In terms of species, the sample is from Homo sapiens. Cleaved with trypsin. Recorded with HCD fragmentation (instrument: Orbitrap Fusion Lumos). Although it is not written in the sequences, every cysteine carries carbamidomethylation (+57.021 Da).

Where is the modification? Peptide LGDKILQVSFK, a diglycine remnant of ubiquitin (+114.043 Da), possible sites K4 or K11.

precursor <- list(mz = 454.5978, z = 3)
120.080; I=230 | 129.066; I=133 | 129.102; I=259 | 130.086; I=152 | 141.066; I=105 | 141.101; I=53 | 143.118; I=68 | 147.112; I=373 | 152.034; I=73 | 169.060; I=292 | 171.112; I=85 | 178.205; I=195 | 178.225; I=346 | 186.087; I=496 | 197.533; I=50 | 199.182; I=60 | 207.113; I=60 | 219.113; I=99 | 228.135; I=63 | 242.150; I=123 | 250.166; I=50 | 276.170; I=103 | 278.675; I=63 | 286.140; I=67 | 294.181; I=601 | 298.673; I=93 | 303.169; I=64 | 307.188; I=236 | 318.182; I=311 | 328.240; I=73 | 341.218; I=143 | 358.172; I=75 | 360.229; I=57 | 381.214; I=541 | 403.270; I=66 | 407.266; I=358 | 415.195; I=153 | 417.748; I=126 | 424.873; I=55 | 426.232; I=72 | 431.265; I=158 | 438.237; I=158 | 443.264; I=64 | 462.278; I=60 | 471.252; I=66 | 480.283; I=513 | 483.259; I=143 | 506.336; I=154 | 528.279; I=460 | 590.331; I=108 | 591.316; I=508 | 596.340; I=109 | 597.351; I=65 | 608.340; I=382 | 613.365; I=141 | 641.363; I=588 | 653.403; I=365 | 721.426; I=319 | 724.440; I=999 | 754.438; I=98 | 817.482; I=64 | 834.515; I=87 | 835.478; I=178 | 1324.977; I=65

The modification is placed on K4, which gives LGDK(gg)ILQVSFK. The evidence from y2+ at 294.181, y3+ at 381.214 and b5+ at 641.363 fits K4 and not K11.

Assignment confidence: 99%
Marked peaks:
- imm(F), 120.080
- y1-H2O+, 129.102
- y1-NH3+, 130.086
- a2+, 143.118
- y1+, 147.112
- b2+, 171.112
- int QV, 228.135
- int LQ, 242.150
- y2-H2O+, 276.170
- b3+, 286.140
- y2+, 294.181
- int LQV, 341.218
- int DK(gg), 358.172
- y3+, 381.214
- int GDK(gg), 415.195
- y4+, 480.283
- b4+, 528.279
- y5-H2O+, 590.331
- y5-NH3+, 591.316
- y9++, 596.340
- y5+, 608.340
- a5+, 613.365
- b5+, 641.363
- y6+, 721.426
- b6+, 754.438
- y7-NH3+, 817.482
- y7+, 834.515